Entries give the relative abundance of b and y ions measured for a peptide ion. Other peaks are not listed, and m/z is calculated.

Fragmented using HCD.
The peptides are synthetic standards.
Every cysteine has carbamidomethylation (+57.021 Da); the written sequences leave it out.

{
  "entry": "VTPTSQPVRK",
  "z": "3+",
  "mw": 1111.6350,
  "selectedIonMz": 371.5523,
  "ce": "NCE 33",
  "peakList": [
  {"x": 147.113, "RelativeIntensity": 2, "assignment": "y1"},
  {"x": 201.123, "RelativeIntensity": 29, "assignment": "b2"},
  {"x": 250.171, "RelativeIntensity": 7, "assignment": "y4^2"},
  {"x": 303.214, "RelativeIntensity": 9, "assignment": "y2"},
  {"x": 314.200, "RelativeIntensity": 1, "assignment": "y5^2"},
  {"x": 357.716, "RelativeIntensity": 5, "assignment": "y6^2"},
  {"x": 402.282, "RelativeIntensity": 8, "assignment": "y3"},
  {"x": 408.240, "RelativeIntensity": 13, "assignment": "y7^2"},
  {"x": 456.767, "RelativeIntensity": 20, "assignment": "y8^2"},
  {"x": 499.335, "RelativeIntensity": 100, "assignment": "y4"},
  {"x": 507.291, "RelativeIntensity": 2, "assignment": "y9^2"},
  {"x": 627.394, "RelativeIntensity": 16, "assignment": "y5"},
  {"x": 714.426, "RelativeIntensity": 67, "assignment": "y6"},
  {"x": 815.473, "RelativeIntensity": 57, "assignment": "y7"},
  {"x": 912.526, "RelativeIntensity": 1, "assignment": "y8"}
]
}

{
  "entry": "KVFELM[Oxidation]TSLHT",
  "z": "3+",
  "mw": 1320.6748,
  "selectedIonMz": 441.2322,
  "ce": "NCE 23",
  "peakList": [
  {"x": 120.066, "RelativeIntensity": 10, "assignment": "y1"},
  {"x": 129.066, "RelativeIntensity": 1, "assignment": "y2^2"},
  {"x": 228.171, "RelativeIntensity": 8, "assignment": "b2"},
  {"x": 229.124, "RelativeIntensity": 2, "assignment": "y4^2"},
  {"x": 252.644, "RelativeIntensity": 2, "assignment": "b4^2"},
  {"x": 257.124, "RelativeIntensity": 16, "assignment": "y2"},
  {"x": 279.648, "RelativeIntensity": 9, "assignment": "y5^2"},
  {"x": 309.186, "RelativeIntensity": 3, "assignment": "b5^2"},
  {"x": 353.165, "RelativeIntensity": 26, "assignment": "y6^2"},
  {"x": 370.208, "RelativeIntensity": 15, "assignment": "y3"},
  {"x": 375.239, "RelativeIntensity": 8, "assignment": "b3"},
  {"x": 382.704, "RelativeIntensity": 30, "assignment": "b6^2"},
  {"x": 409.707, "RelativeIntensity": 12, "assignment": "y7^2"},
  {"x": 433.228, "RelativeIntensity": 5, "assignment": "b7^2"},
  {"x": 457.241, "RelativeIntensity": 36, "assignment": "y4"},
  {"x": 474.229, "RelativeIntensity": 1, "assignment": "y8^2"},
  {"x": 504.282, "RelativeIntensity": 52, "assignment": "b4"},
  {"x": 547.763, "RelativeIntensity": 5, "assignment": "y9^2"},
  {"x": 558.288, "RelativeIntensity": 100, "assignment": "y5"},
  {"x": 601.816, "RelativeIntensity": 2, "assignment": "b10^2"},
  {"x": 617.366, "RelativeIntensity": 85, "assignment": "b5"},
  {"x": 705.324, "RelativeIntensity": 19, "assignment": "y6"},
  {"x": 764.401, "RelativeIntensity": 7, "assignment": "b6"},
  {"x": 818.408, "RelativeIntensity": 2, "assignment": "y7"}
]
}

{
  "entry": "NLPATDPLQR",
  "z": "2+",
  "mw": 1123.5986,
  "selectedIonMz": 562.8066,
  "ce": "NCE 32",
  "peakList": [
  {"x": 175.119, "RelativeIntensity": 4, "assignment": "y1"},
  {"x": 228.134, "RelativeIntensity": 14, "assignment": "b2"},
  {"x": 303.178, "RelativeIntensity": 1, "assignment": "y2"},
  {"x": 314.674, "RelativeIntensity": 1, "assignment": "y5^2"},
  {"x": 325.187, "RelativeIntensity": 4, "assignment": "b3"},
  {"x": 365.198, "RelativeIntensity": 1, "assignment": "y6^2"},
  {"x": 416.262, "RelativeIntensity": 1, "assignment": "y3"},
  {"x": 449.243, "RelativeIntensity": 77, "assignment": "y8^2"},
  {"x": 505.785, "RelativeIntensity": 1, "assignment": "y9^2"},
  {"x": 513.314, "RelativeIntensity": 100, "assignment": "y4"},
  {"x": 628.341, "RelativeIntensity": 10, "assignment": "y5"},
  {"x": 729.389, "RelativeIntensity": 38, "assignment": "y6"},
  {"x": 800.426, "RelativeIntensity": 29, "assignment": "y7"},
  {"x": 897.479, "RelativeIntensity": 97, "assignment": "y8"}
]
}

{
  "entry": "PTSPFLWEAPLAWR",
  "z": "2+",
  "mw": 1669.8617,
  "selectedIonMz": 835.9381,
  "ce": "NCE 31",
  "peakList": [
  {"x": 175.119, "RelativeIntensity": 6, "assignment": "y1"},
  {"x": 199.108, "RelativeIntensity": 10, "assignment": "b2"},
  {"x": 286.140, "RelativeIntensity": 15, "assignment": "b3"},
  {"x": 361.198, "RelativeIntensity": 5, "assignment": "y2"},
  {"x": 383.193, "RelativeIntensity": 1, "assignment": "b4"},
  {"x": 432.235, "RelativeIntensity": 4, "assignment": "y3"},
  {"x": 514.769, "RelativeIntensity": 1, "assignment": "y8^2"},
  {"x": 530.261, "RelativeIntensity": 9, "assignment": "b5"},
  {"x": 545.319, "RelativeIntensity": 1, "assignment": "y4"},
  {"x": 571.311, "RelativeIntensity": 1, "assignment": "y9^2"},
  {"x": 642.372, "RelativeIntensity": 37, "assignment": "y5"},
  {"x": 643.345, "RelativeIntensity": 16, "assignment": "b6"},
  {"x": 644.846, "RelativeIntensity": 1, "assignment": "y10^2"},
  {"x": 693.372, "RelativeIntensity": 21, "assignment": "y11^2"},
  {"x": 713.409, "RelativeIntensity": 45, "assignment": "y6"},
  {"x": 736.888, "RelativeIntensity": 9, "assignment": "y12^2"},
  {"x": 829.424, "RelativeIntensity": 5, "assignment": "b7"},
  {"x": 842.452, "RelativeIntensity": 61, "assignment": "y7"},
  {"x": 958.467, "RelativeIntensity": 4, "assignment": "b8"},
  {"x": 1028.531, "RelativeIntensity": 100, "assignment": "y8"},
  {"x": 1141.615, "RelativeIntensity": 34, "assignment": "y9"},
  {"x": 1288.684, "RelativeIntensity": 12, "assignment": "y10"},
  {"x": 1385.736, "RelativeIntensity": 38, "assignment": "y11"},
  {"x": 1472.769, "RelativeIntensity": 12, "assignment": "y12"},
  {"x": 1573.816, "RelativeIntensity": 4, "assignment": "y13"}
]
}

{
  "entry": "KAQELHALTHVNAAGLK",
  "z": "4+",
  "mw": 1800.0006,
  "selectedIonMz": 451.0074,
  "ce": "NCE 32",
  "peakList": [
  {"x": 110.071, "RelativeIntensity": 100, "assignment": "imm H"},
  {"x": 147.113, "RelativeIntensity": 24, "assignment": "y1"},
  {"x": 159.113, "RelativeIntensity": 3, "assignment": "y3^2"},
  {"x": 200.139, "RelativeIntensity": 2, "assignment": "b2"},
  {"x": 317.218, "RelativeIntensity": 4, "assignment": "y3"},
  {"x": 354.195, "RelativeIntensity": 4, "assignment": "b6^2"},
  {"x": 377.209, "RelativeIntensity": 4, "assignment": "b10^3"},
  {"x": 388.255, "RelativeIntensity": 4, "assignment": "y4"},
  {"x": 411.235, "RelativeIntensity": 5, "assignment": "y12^3"},
  {"x": 448.246, "RelativeIntensity": 9, "assignment": "b12^3"},
  {"x": 448.930, "RelativeIntensity": 3, "assignment": "y13^3"},
  {"x": 455.759, "RelativeIntensity": 4, "assignment": "y9^2"},
  {"x": 457.241, "RelativeIntensity": 6, "assignment": "b4"},
  {"x": 459.293, "RelativeIntensity": 4, "assignment": "y5"},
  {"x": 471.925, "RelativeIntensity": 6, "assignment": "b13^3"},
  {"x": 496.780, "RelativeIntensity": 3, "assignment": "b9^2"},
  {"x": 512.301, "RelativeIntensity": 4, "assignment": "y10^2"},
  {"x": 547.819, "RelativeIntensity": 11, "assignment": "y11^2"},
  {"x": 558.309, "RelativeIntensity": 12, "assignment": "y16^3"},
  {"x": 565.309, "RelativeIntensity": 11, "assignment": "b10^2"},
  {"x": 570.325, "RelativeIntensity": 5, "assignment": "b5"},
  {"x": 573.336, "RelativeIntensity": 22, "assignment": "y6"},
  {"x": 616.349, "RelativeIntensity": 8, "assignment": "y12^2"},
  {"x": 672.404, "RelativeIntensity": 10, "assignment": "y7"},
  {"x": 707.383, "RelativeIntensity": 4, "assignment": "b6"},
  {"x": 737.412, "RelativeIntensity": 5, "assignment": "y14^2"},
  {"x": 771.413, "RelativeIntensity": 8, "assignment": "b15^2"},
  {"x": 992.552, "RelativeIntensity": 3, "assignment": "b9"}
]
}

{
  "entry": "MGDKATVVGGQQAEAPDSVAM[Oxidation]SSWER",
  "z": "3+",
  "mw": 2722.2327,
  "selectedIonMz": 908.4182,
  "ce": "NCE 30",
  "peakList": [
  {"x": 175.119, "RelativeIntensity": 10, "assignment": "y1"},
  {"x": 304.162, "RelativeIntensity": 3, "assignment": "y2"},
  {"x": 490.241, "RelativeIntensity": 3, "assignment": "y3"},
  {"x": 503.228, "RelativeIntensity": 7, "assignment": "b5"},
  {"x": 522.761, "RelativeIntensity": 3, "assignment": "b11^2"},
  {"x": 577.273, "RelativeIntensity": 7, "assignment": "y4"},
  {"x": 586.790, "RelativeIntensity": 14, "assignment": "b12^2"},
  {"x": 604.276, "RelativeIntensity": 12, "assignment": "b6"},
  {"x": 622.309, "RelativeIntensity": 10, "assignment": "b13^2"},
  {"x": 640.782, "RelativeIntensity": 48, "assignment": "y11^2"},
  {"x": 664.305, "RelativeIntensity": 22, "assignment": "y5"},
  {"x": 676.301, "RelativeIntensity": 12, "assignment": "y12^2"},
  {"x": 686.830, "RelativeIntensity": 3, "assignment": "b14^2"},
  {"x": 703.344, "RelativeIntensity": 24, "assignment": "b7"},
  {"x": 802.413, "RelativeIntensity": 38, "assignment": "b8"},
  {"x": 811.340, "RelativeIntensity": 13, "assignment": "y6"},
  {"x": 859.434, "RelativeIntensity": 6, "assignment": "b9"},
  {"x": 882.377, "RelativeIntensity": 37, "assignment": "y7"},
  {"x": 916.456, "RelativeIntensity": 11, "assignment": "b10"},
  {"x": 981.446, "RelativeIntensity": 9, "assignment": "y8"},
  {"x": 1044.514, "RelativeIntensity": 10, "assignment": "b11"},
  {"x": 1068.478, "RelativeIntensity": 17, "assignment": "y9"},
  {"x": 1172.573, "RelativeIntensity": 8, "assignment": "b12"},
  {"x": 1183.505, "RelativeIntensity": 9, "assignment": "y10"},
  {"x": 1280.558, "RelativeIntensity": 100, "assignment": "y11"},
  {"x": 1351.595, "RelativeIntensity": 22, "assignment": "y12"},
  {"x": 1372.653, "RelativeIntensity": 8, "assignment": "b14"},
  {"x": 1443.690, "RelativeIntensity": 13, "assignment": "b15"},
  {"x": 1480.637, "RelativeIntensity": 10, "assignment": "y13"},
  {"x": 1551.674, "RelativeIntensity": 7, "assignment": "y14"}
]
}